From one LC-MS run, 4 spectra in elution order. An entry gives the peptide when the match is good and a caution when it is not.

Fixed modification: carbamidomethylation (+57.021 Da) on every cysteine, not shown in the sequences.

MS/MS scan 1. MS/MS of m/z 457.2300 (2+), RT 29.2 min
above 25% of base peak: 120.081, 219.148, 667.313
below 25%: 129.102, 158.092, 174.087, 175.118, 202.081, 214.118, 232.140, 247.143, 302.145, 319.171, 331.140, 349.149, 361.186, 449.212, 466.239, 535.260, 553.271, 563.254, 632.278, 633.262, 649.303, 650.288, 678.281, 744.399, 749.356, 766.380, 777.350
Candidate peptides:
1. FVNSFSGR (0.99)
Elemental formula: C41H60N12O12
Protein's organism: Homo sapiens
Assignments:
| m/z | ion |
|---|---|
| 667.313 | y6 |
| 120.081 | imm(F) |
| 219.148 | a2 |
| 553.271 | y5 |
| 650.288 | y6-NH3 |
| 247.143 | b2 |
| 766.380 | y7 |
| 466.239 | y4 |
| 319.171 | y3 |
| 649.303 | y6-H2O |
| 175.118 | y1 |
| 302.145 | y3-NH3 |
| 749.356 | y7-NH3 |
| 202.081 | internal-NS |
| 361.186 | b3 |
| 349.149 | internal-NSF |
| 158.092 | y1-NH3 |
| 449.212 | y4-NH3 |
| 232.140 | y2 |
| 535.260 | y5-H2O |
| 214.118 | internal-VN |
| 331.140 | internal-NSF-H2O |
| 174.087 | internal-NS-CO |

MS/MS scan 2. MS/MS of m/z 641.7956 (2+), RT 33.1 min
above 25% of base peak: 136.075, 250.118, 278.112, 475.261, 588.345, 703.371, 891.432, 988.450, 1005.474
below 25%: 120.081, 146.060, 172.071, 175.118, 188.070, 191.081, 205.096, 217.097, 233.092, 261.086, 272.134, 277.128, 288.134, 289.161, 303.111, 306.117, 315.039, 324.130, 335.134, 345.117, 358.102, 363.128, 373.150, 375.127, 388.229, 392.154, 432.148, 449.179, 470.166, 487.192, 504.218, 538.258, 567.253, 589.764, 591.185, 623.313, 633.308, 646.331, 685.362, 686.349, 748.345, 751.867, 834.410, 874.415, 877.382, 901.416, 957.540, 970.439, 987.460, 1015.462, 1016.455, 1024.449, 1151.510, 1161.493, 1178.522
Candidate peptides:
1. NYNGMDLSVNR (0.99)
Elemental formula: C52H83N17O19S
Protein's organism: Homo sapiens
Assignments:
| m/z | ion |
|---|---|
| 1005.474 | y9 |
| 250.118 | a2 |
| 891.432 | y8 |
| 703.371 | y6 |
| 588.345 | y5 |
| 475.261 | y4 |
| 136.075 | imm(Y) |
| 278.112 | b2 |
| 988.450 | y9-NH3 |
| 834.410 | y7 |
| 261.086 | b2-NH3 |
| 289.161 | y2 |
| 175.118 | y1 |
| 388.229 | y3 |
| 375.127 | b3-NH3 |
| 392.154 | b3 |
| 449.179 | b4 |
| 272.134 | y2-NH3 |
| 685.362 | y6-H2O |
| 987.460 | y9-H2O |
| 335.134 | internal-YNG |
| 172.071 | internal-NG |
| 686.349 | y6-NH3 |
| 432.148 | b4-NH3 |
| 1151.510 | y10-NH3 |
| 303.111 | internal-NGM |

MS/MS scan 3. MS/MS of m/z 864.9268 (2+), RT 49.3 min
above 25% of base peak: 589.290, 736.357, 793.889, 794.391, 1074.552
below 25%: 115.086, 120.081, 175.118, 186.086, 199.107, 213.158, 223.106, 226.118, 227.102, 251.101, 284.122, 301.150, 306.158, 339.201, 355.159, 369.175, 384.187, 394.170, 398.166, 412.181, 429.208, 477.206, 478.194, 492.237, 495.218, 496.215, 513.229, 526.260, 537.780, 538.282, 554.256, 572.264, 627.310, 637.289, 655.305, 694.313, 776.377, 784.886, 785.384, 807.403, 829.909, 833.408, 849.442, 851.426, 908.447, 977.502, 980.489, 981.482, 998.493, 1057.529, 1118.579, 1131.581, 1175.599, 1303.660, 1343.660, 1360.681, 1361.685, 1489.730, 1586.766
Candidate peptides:
1. AAPEGQTPQIFPWMR (0.99)
Elemental formula: C79H117N21O21S
Protein's organism: Homo sapiens
Assignments:
| m/z | ion |
|---|---|
| 1074.552 | y8 |
| 589.290 | y4 |
| 794.391 | y13++ isotope |
| 736.357 | y5 |
| 793.889 | y13++ |
| 1175.599 | y9 |
| 227.102 | internal-PE |
| 412.181 | internal-PEGQ |
| 1361.685 | y11 isotope |
| 1360.681 | y11 |
| 785.384 | y13-NH3++ |
| 513.229 | internal-PEGQT |
| 284.122 | internal-PEG |
| 199.107 | internal-TP |
| 849.442 | y6 |
| 784.886 | y13-H2O++ |
| 175.118 | y1 |
| 655.305 | b7 |
| 637.289 | b7-H2O |
| 977.502 | y7 |
| 1489.730 | y12 |
| 1303.660 | y10 |
| 384.187 | internal-GQTP |
| 226.118 | internal-PQ |
| 306.158 | y2 |
| 554.256 | b6 |
| 538.282 | y8++ isotope |
| 537.780 | y8++ |
| 627.310 | a7 |
| 120.081 | imm(F) |
| 572.264 | y4-NH3 |
| 492.237 | y3 |
| 369.175 | b4 |
| 339.201 | internal-PQI |
| 186.086 | internal-GQ |
| 355.159 | internal-APEG |
| 1343.660 | y11-NH3 |
| 1057.529 | y8-NH3 |
| 1586.766 | y13 |
| 526.260 | a6 |
| 115.086 | a2 |

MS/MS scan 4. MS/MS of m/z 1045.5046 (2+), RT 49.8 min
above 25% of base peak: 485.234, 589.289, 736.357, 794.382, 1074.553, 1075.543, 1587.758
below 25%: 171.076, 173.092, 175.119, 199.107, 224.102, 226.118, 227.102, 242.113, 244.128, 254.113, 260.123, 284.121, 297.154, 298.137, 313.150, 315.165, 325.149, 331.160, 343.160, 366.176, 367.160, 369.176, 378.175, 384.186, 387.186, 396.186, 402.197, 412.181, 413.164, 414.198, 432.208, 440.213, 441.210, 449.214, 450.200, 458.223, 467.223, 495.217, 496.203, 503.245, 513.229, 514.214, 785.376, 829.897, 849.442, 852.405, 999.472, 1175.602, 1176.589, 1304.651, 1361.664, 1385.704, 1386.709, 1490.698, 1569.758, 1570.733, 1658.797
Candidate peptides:
1. ATSTAAPEGQTPQ[+0.9840]IFPWMR (0.80)
2. ATSTAAPEGQ[+0.9840]TPQIFPWMR (0.20)
The site of the modification is ambiguous.
Protein's organism: Homo sapiens
Assignments for the leading candidate:
| m/z | ion |
|---|---|
| 1587.758 | y13 |
| 589.289 | y4 |
| 1075.543 | y8 |
| 736.357 | y5 |
| 794.382 | y13++ |
| 485.234 | b6-H2O |
| 1361.664 | y11 |
| 414.198 | b5-H2O |
| 1176.589 | y9 |
| 1658.797 | y14 |
| 432.208 | b5 |
| 343.160 | b4-H2O |
| 244.128 | internal-TAA |
| 829.897 | y14++ |
| 242.113 | b3-H2O |
| 503.245 | b6 |
| 227.102 | internal-PE |
| 173.092 | b2 |
| 384.186 | internal-GQTP |
| 369.176 | internal-AAPE |
| 849.442 | y6 |
| 175.119 | y1 |
| 226.118 | internal-TAA-H2O |
| 199.107 | internal-TP |
| 412.181 | internal-PEGQ |
| 331.160 | internal-STAA |
| 785.376 | y13-H2O++ |
| 513.229 | internal-PEGQT |
| 1304.651 | y10 |
| 1570.733 | y13-NH3 |
| 1490.698 | y12 |
| 284.121 | internal-PEG |
| 260.123 | b3 |
| 298.137 | internal-APE |
| 1569.758 | y13-H2O |

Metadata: Material from Homo sapiens was analysed. Spectra were acquired by HCD fragmentation.